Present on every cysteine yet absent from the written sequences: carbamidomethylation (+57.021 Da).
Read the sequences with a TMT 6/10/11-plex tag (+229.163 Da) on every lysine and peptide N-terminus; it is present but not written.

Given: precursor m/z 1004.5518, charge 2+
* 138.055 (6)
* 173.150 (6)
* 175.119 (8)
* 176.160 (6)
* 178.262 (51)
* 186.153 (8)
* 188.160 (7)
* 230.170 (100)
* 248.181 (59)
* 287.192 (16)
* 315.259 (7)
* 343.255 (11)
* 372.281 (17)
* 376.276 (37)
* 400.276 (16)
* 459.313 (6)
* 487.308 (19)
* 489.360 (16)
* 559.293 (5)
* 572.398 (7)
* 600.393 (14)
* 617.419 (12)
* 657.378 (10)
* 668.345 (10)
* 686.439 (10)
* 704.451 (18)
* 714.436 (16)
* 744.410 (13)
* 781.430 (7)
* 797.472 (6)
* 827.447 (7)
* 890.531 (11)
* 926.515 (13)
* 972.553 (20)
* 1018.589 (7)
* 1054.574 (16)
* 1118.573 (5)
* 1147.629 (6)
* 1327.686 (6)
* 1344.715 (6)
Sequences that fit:
1. GISLNM[+15.9949]EQWSQLK [near certain]
Calculated mass: 2007.0865 Da | Bond coverage: 12 of 12 | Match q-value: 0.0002 | Observed mass: 2007.089 Da | Residues the ladder does not order: none
Identified fragments: whole tag 230.170, y1 376.276, precursor-CH4SO^2+ 972.553, b3 487.308, y4 704.451, a2 372.281, b5 714.436, b2 400.276, y2 489.360, b1 287.192, b8-CH4SO 1054.574, b4 600.393, b7-CH4SO 926.515, y3 617.419, y5 890.531, y4-H2O 686.439, y6 1018.589, a4 572.398, b6-CH4SO 797.472, y9-CH4SO 1344.715, a3 459.313, y7 1147.629, b10-CH4SO 1327.686, b8 1118.573

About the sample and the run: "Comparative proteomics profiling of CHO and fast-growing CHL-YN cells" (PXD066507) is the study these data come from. Material from Cricetulus griseus was analysed. Enzyme: trypsin. Instrument and fragmentation method: Orbitrap Fusion Lumos, HCD.